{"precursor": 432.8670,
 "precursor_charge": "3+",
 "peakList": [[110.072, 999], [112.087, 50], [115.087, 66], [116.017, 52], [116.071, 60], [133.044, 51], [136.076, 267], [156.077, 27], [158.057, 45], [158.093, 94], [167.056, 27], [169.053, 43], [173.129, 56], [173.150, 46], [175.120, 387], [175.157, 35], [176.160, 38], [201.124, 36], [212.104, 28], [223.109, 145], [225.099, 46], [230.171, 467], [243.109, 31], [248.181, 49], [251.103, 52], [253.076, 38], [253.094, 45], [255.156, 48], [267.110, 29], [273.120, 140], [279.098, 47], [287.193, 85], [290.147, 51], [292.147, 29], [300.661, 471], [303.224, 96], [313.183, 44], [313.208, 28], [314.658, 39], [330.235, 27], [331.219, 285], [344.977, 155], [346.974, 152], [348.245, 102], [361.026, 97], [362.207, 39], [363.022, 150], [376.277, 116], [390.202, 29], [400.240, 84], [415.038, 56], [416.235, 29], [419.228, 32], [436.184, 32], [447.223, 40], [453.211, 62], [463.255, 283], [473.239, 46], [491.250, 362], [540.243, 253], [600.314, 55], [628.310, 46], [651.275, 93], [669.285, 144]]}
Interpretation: (+229.16)-TC(+57.02)HESYDR
Match confidence: 0.70
Alternative assignments: (+229.16)-TC(+57.02)HESYN(+0.98)R (confidence 0.20)
More than one sequence is compatible with the scan.
Measured neutral mass: 1295.579 Da
What each peak is (best match):
175.120 y1
290.147 y2
453.211 y3
540.243 y4
669.285 y5
331.219 b1
491.250 b2
628.310 b3
314.658 b3++
158.093 y1-NH3
273.120 y2-NH3
436.184 y3-NH3
651.275 y5-H2O
473.239 b2-H2O
303.224 a1
463.255 a2
600.314 a3
223.109 int SY-CO
251.103 int SY
267.110 int HE
279.098 int YD
110.072 immonium H
112.087 immonium R-NH3
133.044 immonium C(cam)
136.076 immonium Y
230.171 cleaved tag

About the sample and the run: Organism of origin: Mus musculus. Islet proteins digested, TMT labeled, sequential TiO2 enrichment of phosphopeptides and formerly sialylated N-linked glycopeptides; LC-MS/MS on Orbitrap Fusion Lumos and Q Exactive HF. The sample: strain: C57BL/6J; material: pancreatic islets.